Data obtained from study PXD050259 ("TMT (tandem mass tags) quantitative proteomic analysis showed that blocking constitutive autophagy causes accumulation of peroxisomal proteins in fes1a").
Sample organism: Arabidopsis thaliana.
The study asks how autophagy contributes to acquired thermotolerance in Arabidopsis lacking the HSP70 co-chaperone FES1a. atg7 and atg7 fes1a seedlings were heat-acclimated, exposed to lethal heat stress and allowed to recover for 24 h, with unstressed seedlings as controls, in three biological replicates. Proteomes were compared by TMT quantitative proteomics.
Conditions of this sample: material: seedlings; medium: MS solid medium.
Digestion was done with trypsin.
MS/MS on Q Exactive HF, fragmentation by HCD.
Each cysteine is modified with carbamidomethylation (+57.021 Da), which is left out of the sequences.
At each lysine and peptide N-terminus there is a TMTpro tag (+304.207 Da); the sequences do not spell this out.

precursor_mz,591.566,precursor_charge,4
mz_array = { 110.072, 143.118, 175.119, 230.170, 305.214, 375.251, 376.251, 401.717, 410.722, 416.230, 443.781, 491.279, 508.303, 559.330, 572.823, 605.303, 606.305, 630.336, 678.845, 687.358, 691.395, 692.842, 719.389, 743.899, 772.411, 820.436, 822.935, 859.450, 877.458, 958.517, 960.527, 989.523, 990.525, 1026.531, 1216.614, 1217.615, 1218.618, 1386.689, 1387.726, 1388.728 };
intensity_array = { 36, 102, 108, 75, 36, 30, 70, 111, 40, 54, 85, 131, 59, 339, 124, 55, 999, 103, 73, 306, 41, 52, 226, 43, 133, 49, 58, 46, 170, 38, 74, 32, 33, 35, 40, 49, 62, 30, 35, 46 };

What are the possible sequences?
ADDLTGINDEEHAAKR (prob. 99%)

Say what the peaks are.
110.072 = imm H, 175.119 = y1, 305.214 = intact tag, 375.251 = y4²⁺, 376.251 = b1, 443.781 = y5²⁺, 491.279 = b2, 508.303 = y6²⁺, 572.823 = y7²⁺, 606.305 = b3, 630.336 = y8²⁺, 678.845 = y9-NH3²⁺, 687.358 = y9²⁺, 691.395 = a4, 719.389 = b4, 743.899 = y10²⁺, 772.411 = y11²⁺, 820.436 = b5, 822.935 = y12²⁺, 859.450 = b6-H2O, 877.458 = b6

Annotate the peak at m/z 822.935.
m/z 822.935 is labelled y12²⁺, which refers to the last 12 residues (TGINDEEHAAKR), charge 2+.